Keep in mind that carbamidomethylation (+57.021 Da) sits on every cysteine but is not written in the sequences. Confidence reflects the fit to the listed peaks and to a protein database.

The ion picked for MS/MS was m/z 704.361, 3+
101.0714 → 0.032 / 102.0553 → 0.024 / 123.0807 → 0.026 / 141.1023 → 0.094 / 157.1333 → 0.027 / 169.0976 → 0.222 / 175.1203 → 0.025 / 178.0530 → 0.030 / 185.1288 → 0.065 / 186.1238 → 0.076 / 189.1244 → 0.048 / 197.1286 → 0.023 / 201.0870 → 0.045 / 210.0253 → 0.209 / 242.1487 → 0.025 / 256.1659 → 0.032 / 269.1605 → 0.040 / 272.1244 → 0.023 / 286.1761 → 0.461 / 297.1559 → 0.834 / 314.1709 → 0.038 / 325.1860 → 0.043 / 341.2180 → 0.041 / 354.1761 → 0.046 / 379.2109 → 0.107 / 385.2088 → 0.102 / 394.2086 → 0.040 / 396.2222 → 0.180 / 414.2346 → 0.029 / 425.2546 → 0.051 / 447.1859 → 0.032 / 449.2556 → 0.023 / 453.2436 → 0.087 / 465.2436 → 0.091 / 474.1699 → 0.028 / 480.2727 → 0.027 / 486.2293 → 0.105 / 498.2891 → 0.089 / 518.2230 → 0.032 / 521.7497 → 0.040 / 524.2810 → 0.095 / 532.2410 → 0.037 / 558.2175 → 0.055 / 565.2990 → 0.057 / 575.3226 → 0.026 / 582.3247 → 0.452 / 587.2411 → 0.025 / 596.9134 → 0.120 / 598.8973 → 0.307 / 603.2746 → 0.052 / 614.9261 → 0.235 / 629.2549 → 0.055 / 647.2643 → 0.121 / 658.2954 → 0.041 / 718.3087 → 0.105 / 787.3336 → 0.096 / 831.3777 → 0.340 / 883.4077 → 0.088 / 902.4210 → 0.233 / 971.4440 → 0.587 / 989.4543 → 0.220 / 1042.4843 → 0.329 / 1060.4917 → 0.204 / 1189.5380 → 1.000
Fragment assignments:
189.12	y2 +AV
286.18	y3 +P
414.23	y4 +Q
582.32	y6 +PA
185.13	b2 +LA
256.17	b3 +A
385.21	b4 +E
498.29	b5 +L
902.42	b8 +W(diox)DA
989.45	b9 +S
1060.49	b10 +A
1189.54	b11 +E
396.22	y4-H2O
565.30	y6-NH3
971.44	b9-H2O
1042.48	b10-H2O
157.13	a2
141.10	internal PA-CO
169.10	internal PA
197.13	internal VP
201.09	internal AE
242.15	internal IAG
272.12	internal AAE
297.16	internal PAQ
314.17	internal AEL
325.19	internal AGVP
341.22	internal IAGV
394.21	internal PAQP
447.19	internal LW(diox)D
465.24	internal PAQPA
518.22	internal LW(diox)DA
532.24	internal AELW(diox)
101.07	imm Q
102.06	imm E
Call: LAAELW(diox)DASAEIAGVPAQPAV
Confidence in the match: fairly high
Could also be: none
Modifications: dioxidation on W6 | Elemental formula: C94H147N23O32 | Calculated mass: 2110.0582 Da | Observed mass: 2110.061 Da

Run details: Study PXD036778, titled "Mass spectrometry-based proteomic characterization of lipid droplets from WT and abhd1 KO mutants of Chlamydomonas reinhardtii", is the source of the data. Sample from Chlamydomonas reinhardtii. Sample details: material: isolated lipid droplets; treatment: nitrogen starvation; genotype: abhd1-2 knockout. Digestion was done with trypsin. The experiment used Q Exactive HF as its mass spectrometer.